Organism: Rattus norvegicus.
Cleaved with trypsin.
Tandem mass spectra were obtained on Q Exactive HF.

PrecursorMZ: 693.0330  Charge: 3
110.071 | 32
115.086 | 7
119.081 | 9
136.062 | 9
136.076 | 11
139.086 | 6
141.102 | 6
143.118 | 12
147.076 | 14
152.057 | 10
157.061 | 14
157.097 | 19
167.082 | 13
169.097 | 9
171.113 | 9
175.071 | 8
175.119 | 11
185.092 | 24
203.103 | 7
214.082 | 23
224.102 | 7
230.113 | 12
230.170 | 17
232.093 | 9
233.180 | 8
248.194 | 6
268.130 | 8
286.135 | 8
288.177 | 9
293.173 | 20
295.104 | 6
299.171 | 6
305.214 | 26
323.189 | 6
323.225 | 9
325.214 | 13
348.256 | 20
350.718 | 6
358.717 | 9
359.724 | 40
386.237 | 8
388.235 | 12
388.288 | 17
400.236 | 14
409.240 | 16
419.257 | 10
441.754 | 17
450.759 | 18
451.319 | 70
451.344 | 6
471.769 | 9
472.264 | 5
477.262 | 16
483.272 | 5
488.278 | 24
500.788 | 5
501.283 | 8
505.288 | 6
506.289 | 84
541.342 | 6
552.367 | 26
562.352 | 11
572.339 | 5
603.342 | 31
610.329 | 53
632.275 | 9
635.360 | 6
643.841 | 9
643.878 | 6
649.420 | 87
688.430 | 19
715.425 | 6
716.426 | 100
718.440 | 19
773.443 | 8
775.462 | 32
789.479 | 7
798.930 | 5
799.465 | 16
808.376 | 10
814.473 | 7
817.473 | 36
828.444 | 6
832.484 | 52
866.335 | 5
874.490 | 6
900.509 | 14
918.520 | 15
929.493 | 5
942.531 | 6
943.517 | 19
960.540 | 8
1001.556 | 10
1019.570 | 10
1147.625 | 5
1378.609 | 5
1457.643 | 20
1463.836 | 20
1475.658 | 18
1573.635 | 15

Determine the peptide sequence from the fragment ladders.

Since the precursor at m/z 693.0330 has charge 3+, its neutral mass is 2076.077 Da.

y ions in order from the C-terminus, measured from water plus a proton (19.018):
y1 451.319: +432.301 = K(+304.21)
y2 552.367: +101.048 = T
y3 649.420: +97.053 = P
Remainder from the last y ion to MH+: 1427.66 = a gap, not read here

b series, read from the N-terminus, starting from a proton (1.007):
b? 419.257: +418.250 = maybe N, or G + G, after taking off the terminal +304.21
b? 506.289: +87.032 = S
b? 603.342: +97.053 = P
b? 716.426: +113.084 = L/I
b? 817.473: +101.047 = T
b? 918.520: +101.047 = T
b? 1019.570: +101.050 = T
b? 1147.625: +128.055 = Q

The complement of y 649.420 lies 281.05 from b 1147.625: a gap, not read here

Reading, N- to C-terminus: {418.250}SPLTTTQ{281.05}PTK[+304.2071] (unresolved stretches are given as masses). Leu and Ile weigh the same, so both are written L.

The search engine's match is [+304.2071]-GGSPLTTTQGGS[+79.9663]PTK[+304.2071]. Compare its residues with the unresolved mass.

Gap 418.250 -> [+304.2071]-GG (418.250)
Gap 281.05 -> GGS[+79.9663] (281.041)
The peptide's calculated mass is 2076.075 Da.

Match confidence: very strong
Interpreted peaks:
mz,ion
716.426,b5
649.420,y3
506.289,b3
451.319,y1
832.484,y6-H3PO4
359.724,y4-H3PO4²⁺
817.473,b6
775.462,y5-H3PO4
603.342,b4
305.214,cleaved tag
552.367,y2
185.092,SP internal
488.278,b3-H2O
157.097,SP-CO internal
718.440,y4-H3PO4
688.430,a5
799.465,b6-H2O
918.520,b7
900.509,b7-H2O
167.082,SP-H2O internal
325.214,y3²⁺
230.113,TQ internal
388.235,y5-H3PO4²⁺
1001.556,b8-H2O
1019.570,b8
419.257,b2
960.540,y7-H3PO4
789.479,a6
203.103,TT internal
1147.625,b9